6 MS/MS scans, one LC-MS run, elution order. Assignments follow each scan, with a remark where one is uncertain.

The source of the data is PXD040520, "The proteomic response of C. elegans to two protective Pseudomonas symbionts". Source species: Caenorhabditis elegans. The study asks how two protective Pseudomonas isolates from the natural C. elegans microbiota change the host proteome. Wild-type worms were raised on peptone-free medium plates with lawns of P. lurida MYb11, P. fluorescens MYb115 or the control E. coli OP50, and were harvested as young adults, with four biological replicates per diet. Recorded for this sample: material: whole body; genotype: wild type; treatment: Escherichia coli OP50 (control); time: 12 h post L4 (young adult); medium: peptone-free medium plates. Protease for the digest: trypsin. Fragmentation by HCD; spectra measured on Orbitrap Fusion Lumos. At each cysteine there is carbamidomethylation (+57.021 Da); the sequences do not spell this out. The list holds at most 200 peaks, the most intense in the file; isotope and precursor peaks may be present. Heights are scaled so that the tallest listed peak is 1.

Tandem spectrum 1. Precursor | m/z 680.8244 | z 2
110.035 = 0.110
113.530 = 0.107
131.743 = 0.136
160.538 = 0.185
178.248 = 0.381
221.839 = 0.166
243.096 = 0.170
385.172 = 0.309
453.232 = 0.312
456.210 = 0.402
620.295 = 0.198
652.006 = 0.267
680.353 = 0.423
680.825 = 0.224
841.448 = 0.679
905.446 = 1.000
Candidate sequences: no reliable match

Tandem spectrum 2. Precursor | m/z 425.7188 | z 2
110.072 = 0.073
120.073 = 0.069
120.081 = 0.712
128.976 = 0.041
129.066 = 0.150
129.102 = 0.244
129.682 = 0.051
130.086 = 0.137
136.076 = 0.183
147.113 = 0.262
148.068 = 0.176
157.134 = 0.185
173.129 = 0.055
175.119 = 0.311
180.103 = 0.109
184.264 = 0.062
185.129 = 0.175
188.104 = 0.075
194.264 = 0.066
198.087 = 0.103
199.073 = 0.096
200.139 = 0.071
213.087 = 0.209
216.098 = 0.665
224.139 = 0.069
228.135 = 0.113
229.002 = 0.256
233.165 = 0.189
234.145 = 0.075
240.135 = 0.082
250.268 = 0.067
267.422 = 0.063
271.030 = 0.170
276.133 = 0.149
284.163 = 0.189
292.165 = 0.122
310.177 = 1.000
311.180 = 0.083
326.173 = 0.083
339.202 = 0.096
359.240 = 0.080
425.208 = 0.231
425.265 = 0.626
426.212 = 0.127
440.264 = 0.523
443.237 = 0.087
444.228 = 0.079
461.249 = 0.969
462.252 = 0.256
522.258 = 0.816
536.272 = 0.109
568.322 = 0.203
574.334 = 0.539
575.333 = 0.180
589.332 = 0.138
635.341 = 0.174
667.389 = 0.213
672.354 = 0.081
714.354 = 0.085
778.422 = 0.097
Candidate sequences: {"TNIPDYK": "60%"}
Matched peaks:
310.177,y(2)
522.258,y(4)
216.098,b(2)
147.113,y(1)
129.102,y(1)-H2O
136.076,immonium Y
635.341,y(5)
130.086,y(1)-NH3
292.165,y(2)-H2O
198.087,b(2)-H2O
199.073,b(2)-NH3
326.173,internal-IPD
311.180,y(2) isotope
188.104,a(2)

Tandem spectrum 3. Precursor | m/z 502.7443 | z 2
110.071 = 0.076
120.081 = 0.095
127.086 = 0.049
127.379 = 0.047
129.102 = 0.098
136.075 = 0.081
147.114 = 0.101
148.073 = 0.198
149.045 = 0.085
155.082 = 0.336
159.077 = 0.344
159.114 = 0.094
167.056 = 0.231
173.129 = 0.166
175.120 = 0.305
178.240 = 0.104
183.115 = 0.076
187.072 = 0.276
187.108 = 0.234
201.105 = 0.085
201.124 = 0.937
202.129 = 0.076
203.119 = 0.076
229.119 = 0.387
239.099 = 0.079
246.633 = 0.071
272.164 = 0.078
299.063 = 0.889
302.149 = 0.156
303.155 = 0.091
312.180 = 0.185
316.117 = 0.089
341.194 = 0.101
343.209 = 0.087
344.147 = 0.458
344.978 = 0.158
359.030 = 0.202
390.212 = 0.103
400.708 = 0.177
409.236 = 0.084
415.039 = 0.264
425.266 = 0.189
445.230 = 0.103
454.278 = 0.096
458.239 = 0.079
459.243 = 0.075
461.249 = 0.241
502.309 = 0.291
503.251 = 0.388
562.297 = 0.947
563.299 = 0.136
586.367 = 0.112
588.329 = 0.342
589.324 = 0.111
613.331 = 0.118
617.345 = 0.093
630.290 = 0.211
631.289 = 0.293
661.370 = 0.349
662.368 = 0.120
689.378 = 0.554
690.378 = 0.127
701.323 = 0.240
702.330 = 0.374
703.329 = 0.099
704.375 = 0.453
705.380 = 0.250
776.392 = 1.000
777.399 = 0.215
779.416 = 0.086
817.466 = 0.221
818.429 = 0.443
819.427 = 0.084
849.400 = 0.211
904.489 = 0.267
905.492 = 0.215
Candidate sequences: unassigned

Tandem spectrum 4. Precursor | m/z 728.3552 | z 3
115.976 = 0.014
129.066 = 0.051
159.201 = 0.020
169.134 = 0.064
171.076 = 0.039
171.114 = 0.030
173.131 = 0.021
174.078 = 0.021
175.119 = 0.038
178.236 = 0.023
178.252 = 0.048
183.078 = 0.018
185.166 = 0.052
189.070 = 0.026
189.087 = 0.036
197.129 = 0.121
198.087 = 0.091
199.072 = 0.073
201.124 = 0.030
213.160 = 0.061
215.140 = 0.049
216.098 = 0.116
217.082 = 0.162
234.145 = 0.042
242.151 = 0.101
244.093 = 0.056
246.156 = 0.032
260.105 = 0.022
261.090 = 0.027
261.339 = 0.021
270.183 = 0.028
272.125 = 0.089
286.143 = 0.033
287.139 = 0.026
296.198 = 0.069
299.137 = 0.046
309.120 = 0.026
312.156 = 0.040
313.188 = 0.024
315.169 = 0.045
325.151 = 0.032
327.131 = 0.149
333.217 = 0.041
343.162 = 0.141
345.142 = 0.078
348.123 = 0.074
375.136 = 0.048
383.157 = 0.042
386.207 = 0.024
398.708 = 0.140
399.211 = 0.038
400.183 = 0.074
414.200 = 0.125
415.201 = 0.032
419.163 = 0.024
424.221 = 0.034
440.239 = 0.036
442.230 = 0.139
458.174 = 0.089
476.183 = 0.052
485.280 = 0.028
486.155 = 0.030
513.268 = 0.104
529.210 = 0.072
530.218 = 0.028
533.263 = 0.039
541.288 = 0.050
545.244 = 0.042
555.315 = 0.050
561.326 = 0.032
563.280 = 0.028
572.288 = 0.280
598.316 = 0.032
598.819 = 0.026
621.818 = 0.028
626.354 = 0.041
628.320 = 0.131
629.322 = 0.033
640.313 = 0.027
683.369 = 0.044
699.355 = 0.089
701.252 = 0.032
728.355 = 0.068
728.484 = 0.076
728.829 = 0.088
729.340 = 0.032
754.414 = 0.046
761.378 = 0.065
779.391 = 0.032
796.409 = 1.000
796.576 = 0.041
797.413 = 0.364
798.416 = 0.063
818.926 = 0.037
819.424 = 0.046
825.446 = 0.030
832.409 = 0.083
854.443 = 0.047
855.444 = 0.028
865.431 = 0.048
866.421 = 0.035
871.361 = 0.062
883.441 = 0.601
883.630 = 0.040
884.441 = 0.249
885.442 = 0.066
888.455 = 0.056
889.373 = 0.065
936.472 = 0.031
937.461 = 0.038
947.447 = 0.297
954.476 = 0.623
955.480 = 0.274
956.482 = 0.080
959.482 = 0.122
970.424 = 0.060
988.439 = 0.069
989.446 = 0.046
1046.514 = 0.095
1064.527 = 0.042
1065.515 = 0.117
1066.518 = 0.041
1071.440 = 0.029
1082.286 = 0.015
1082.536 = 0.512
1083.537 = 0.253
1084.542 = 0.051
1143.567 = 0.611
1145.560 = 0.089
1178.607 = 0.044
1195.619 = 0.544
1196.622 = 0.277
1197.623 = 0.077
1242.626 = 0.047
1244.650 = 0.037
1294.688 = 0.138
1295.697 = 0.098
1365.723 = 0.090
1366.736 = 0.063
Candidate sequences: no peptide assigned

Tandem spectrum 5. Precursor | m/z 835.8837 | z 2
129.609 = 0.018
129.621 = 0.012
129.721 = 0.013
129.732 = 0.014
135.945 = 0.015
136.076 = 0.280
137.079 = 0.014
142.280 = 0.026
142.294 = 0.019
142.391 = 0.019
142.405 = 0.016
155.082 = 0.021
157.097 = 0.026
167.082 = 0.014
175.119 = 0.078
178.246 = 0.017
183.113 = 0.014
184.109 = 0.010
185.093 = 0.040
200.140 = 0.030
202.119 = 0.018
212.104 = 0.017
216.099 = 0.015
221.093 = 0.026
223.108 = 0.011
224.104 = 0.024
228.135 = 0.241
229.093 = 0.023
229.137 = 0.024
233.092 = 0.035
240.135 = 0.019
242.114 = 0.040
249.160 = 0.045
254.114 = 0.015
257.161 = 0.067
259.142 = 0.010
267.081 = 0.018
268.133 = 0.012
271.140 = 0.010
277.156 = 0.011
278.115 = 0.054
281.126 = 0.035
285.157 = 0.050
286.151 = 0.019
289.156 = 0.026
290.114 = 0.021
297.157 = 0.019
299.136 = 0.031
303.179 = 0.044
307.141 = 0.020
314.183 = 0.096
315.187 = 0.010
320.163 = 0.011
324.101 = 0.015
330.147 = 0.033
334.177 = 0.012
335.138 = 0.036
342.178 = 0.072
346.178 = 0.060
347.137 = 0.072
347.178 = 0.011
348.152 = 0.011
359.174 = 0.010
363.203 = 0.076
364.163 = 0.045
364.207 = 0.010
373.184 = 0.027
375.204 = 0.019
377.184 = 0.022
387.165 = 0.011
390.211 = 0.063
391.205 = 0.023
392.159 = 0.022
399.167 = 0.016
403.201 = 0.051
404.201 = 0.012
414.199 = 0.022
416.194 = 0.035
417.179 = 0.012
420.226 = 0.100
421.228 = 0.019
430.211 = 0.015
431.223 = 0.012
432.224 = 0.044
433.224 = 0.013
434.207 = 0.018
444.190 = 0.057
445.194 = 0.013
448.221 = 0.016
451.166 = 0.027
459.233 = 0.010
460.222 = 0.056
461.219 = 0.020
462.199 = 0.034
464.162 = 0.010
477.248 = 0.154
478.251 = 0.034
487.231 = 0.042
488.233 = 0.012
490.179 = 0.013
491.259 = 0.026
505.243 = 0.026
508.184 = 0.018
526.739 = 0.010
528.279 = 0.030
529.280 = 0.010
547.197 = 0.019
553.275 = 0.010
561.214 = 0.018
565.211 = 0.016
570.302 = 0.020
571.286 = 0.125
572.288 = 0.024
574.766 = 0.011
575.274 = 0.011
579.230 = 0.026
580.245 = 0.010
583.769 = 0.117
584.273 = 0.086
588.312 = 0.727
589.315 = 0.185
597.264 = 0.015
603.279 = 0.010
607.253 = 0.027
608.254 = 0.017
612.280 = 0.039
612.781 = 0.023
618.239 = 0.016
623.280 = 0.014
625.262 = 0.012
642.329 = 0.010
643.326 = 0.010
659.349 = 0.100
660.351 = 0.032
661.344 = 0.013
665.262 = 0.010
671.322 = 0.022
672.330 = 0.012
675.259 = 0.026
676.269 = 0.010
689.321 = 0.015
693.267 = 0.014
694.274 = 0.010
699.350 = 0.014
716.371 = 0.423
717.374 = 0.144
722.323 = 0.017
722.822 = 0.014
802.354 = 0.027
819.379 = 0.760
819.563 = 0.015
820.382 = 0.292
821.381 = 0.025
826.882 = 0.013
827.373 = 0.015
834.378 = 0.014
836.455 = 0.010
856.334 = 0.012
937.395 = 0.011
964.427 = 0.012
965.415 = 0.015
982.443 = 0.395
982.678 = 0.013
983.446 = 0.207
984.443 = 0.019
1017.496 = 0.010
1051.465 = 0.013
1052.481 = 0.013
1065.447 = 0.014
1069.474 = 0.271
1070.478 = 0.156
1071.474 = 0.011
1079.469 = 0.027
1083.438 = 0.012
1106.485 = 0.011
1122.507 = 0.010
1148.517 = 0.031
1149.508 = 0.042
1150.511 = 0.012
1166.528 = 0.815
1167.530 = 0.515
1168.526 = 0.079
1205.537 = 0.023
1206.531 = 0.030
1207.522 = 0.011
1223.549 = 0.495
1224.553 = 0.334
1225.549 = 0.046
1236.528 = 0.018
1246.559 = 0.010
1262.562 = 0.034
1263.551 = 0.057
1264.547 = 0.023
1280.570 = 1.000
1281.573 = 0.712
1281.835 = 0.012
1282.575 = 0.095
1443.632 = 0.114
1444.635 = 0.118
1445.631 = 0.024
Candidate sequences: no peptide assigned

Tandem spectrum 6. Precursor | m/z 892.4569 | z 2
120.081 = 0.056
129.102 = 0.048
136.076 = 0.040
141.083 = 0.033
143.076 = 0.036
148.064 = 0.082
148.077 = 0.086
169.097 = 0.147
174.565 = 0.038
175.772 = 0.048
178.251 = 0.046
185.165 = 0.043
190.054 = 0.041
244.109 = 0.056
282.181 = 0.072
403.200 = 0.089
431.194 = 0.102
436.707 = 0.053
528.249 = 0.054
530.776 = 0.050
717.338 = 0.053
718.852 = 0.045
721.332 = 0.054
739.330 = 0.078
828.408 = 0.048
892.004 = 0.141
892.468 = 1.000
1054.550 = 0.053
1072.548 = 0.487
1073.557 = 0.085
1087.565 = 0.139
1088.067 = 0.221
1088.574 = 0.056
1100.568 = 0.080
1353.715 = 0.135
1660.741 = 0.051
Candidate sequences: not identified